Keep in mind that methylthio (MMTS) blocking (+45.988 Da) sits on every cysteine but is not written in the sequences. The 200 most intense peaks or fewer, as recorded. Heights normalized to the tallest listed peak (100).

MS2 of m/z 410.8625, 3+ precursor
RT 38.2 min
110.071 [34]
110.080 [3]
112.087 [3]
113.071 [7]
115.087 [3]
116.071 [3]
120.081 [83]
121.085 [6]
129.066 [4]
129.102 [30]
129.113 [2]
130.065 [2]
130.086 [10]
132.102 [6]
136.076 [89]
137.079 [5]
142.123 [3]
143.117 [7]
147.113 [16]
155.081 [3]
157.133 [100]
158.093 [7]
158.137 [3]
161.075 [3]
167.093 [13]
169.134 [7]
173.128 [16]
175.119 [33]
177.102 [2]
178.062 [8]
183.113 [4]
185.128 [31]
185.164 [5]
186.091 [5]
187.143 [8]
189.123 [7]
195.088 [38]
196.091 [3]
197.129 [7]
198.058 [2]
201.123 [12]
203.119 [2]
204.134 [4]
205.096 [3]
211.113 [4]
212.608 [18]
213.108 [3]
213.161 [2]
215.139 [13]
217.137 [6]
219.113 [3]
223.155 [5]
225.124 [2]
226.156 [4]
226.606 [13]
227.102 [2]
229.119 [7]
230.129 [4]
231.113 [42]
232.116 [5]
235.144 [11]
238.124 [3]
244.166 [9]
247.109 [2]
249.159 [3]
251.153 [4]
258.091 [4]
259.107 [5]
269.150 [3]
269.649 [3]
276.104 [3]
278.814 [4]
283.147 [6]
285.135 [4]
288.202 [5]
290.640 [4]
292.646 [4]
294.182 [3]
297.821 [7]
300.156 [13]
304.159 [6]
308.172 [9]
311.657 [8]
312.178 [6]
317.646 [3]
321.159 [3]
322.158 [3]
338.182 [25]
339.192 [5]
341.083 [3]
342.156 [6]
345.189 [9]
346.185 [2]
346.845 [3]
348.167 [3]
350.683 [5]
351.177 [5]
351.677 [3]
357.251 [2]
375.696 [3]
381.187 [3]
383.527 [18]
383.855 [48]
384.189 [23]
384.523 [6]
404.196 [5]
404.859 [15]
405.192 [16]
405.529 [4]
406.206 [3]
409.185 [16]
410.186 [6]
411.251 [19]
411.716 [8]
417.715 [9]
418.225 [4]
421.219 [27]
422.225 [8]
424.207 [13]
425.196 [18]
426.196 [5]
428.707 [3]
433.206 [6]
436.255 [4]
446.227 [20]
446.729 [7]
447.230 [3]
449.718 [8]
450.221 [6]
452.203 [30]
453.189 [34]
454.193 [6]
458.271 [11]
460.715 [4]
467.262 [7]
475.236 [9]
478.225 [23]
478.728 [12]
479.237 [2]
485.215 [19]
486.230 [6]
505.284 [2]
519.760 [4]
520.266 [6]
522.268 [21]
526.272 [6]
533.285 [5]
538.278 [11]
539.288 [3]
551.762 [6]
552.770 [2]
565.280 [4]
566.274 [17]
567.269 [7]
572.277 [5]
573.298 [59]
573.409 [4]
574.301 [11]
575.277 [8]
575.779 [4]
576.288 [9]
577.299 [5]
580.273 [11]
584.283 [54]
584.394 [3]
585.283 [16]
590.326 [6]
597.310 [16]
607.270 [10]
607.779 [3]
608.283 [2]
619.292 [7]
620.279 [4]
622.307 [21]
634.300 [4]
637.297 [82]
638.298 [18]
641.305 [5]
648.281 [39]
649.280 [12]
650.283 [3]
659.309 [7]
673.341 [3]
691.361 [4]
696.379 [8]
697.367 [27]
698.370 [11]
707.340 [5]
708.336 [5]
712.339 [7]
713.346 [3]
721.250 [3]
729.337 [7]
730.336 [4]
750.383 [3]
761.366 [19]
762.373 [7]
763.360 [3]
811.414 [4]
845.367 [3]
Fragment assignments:
mz,ion
175.12,y1 +R
338.18,y2 +Y
485.22,y3 +M[+15.9949]
648.28,y4 +Y
761.37,y5 +I
381.19,y5^2
449.72,y6^2 +H
478.23,y7^2 +G
551.76,y8^2 +F
158.09,y1-NH3
321.16,y2-NH3
421.22,y3-CH4SO
584.28,y4-CH4SO
697.37,y5-CH4SO
417.72,y6-CH4SO^2
446.23,y7-CH4SO^2
519.76,y8-CH4SO^2
259.11,b2-NH3
452.20,b4-H2O
453.19,b4-NH3
226.61,b4-H2O^2
227.10,b4-NH3^2
565.28,b5-H2O
566.27,b5-NH3
283.15,b5-H2O^2
729.34,b6-NH3
404.86,precursor-H2O^3
405.19,precursor-NH3^3
308.17,internal GHI
342.16,internal FGH
110.07,Imm-H
112.09,Imm-R-NH3
120.08,Imm-F
129.11,Imm-R
136.08,Imm-Y
121.09,Imm-F isotope
137.08,Imm-Y isotope
405.53,precursor-NH3^3 isotope
422.23,y3-CH4SO isotope
446.73,y7-CH4SO^2 isotope
447.23,y7-CH4SO^2 2nd isotope
450.22,y6^2 isotope
454.19,b4-NH3 isotope
478.73,y7^2 isotope
585.28,y4-CH4SO isotope
649.28,y4 isotope
650.28,y4 2nd isotope
698.37,y5-CH4SO isotope
730.34,b6-NH3 isotope
762.37,y5 isotope
Top hit: QFGHIYM[+15.9949]YR
Match confidence: 99%
Modified residues: oxidation on M7
Elemental formula: C57H79N15O14S
Monoisotopic mass: 1229.5652 Da
Precursor mass error: +0.4 ppm
Share of listed intensity explained: 38%
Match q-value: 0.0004
Order taken from the database: none

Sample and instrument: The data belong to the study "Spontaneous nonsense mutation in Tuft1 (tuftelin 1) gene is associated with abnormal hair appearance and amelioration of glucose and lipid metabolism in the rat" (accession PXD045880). The sample was sourced from Rattus norvegicus. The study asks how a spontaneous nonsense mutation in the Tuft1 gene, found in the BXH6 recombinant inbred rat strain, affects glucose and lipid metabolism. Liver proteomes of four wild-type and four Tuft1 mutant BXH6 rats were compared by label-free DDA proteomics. Experimental condition: strain: BXH6 recombinant inbred; material: liver; genotype: wild type. The enzyme used for digestion was trypsin. Note that the data were acquired on Orbitrap Exploris 480 with HCD fragmentation.